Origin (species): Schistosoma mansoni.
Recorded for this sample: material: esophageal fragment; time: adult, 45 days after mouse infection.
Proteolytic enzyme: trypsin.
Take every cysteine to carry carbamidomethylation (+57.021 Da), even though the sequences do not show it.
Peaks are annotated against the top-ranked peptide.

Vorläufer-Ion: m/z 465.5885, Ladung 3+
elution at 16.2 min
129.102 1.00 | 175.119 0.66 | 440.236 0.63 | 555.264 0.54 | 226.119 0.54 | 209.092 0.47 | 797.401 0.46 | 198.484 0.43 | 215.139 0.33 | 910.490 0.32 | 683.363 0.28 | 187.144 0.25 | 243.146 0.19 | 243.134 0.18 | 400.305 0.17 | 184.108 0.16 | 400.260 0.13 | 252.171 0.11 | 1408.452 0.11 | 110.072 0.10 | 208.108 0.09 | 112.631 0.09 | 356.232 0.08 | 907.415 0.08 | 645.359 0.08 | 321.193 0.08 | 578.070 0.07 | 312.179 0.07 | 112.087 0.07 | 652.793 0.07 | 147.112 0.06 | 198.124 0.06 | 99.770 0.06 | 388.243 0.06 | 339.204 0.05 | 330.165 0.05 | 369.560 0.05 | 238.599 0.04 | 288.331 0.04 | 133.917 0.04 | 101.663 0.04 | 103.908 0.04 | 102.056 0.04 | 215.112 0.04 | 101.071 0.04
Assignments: 175.119: y1 +R, 312.179: y2 +H, 440.236: y3 +Q, 555.264: y4 +D, 683.363: y5 +K, 797.401: y6 +N, 910.490: y7 +I, 243.146: b2 +NK, 356.232: b3 +I, 226.119: b2-NH3, 339.204: b3-NH3, 215.139: internal IE-CO, 243.134: internal IE, 101.071: immonium Q, 102.056: immonium E, 110.072: immonium H, 112.087: immonium R-NH3
First choice: NKIEINKDQHR 98%
Elemental formula: C58H99N21O19
Calculated monoisotopic mass: 1393.7426 Da
Bonds covered: 9 of 10
Precursor neutral mass: 1393.744 Da
Order not shown by the fragments: N1-K2